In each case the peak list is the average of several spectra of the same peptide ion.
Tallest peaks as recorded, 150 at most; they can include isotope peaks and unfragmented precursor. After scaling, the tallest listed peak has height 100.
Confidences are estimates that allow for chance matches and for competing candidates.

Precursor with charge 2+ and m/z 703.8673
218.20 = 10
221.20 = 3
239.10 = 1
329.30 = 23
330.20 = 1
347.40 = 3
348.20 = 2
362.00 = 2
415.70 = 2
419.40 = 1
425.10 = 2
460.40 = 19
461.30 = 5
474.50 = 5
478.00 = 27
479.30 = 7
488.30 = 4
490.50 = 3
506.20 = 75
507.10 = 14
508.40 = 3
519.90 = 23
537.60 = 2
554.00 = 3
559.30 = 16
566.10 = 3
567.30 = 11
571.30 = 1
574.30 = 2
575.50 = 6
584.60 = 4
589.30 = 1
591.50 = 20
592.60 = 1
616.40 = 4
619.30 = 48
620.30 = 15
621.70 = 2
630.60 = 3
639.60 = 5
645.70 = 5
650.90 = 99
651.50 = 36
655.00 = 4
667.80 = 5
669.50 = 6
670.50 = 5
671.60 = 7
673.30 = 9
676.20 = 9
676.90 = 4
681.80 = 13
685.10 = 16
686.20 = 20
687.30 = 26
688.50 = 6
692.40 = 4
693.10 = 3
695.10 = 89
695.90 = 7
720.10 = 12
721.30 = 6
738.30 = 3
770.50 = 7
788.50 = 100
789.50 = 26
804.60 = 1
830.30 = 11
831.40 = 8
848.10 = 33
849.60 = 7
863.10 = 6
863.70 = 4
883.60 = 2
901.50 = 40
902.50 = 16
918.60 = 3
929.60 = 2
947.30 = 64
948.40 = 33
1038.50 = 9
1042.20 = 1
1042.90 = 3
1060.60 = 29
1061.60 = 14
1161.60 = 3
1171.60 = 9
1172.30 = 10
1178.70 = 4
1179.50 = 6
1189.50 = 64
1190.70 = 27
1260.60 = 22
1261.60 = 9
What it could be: {"E(pyro)QEHLTQVLEAK": "almost certain, 99%"}
Chemical formula: C61H99N17O21
Theoretical neutral mass: 1405.7201 Da
Protein's organism: Schizosaccharomyces pombe
Identified fragments: {"218.20": "y2", "460.40": "y4", "559.30": "y5", "687.30": "y6", "788.50": "y7", "901.50": "y8", "1038.50": "y9", "519.90": "y9(2+)", "506.20": "b4", "619.30": "b5", "720.10": "b6", "947.30": "b8", "1060.60": "b9", "1189.50": "b10", "1260.60": "b11", "329.30": "y3-H2O", "669.50": "y6-H2O", "770.50": "y7-H2O", "488.30": "b4-H2O", "830.30": "b7-H2O", "1171.60": "b10-H2O", "692.40": "a6", "1161.60": "a10", "695.10": "p-H2O(2+)", "461.30": "y4 13C", "507.10": "b4 13C", "620.30": "b5 13C", "789.50": "y7 13C", "902.50": "y8 13C", "948.40": "b8 13C", "1061.60": "b9 13C", "1190.70": "b10 13C", "1261.60": "b11 13C"}

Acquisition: The sample material stems from Schizosaccharomyces pombe. Dissociation method: CID. The fragment scans are low resolution (about ±0.5 m/z).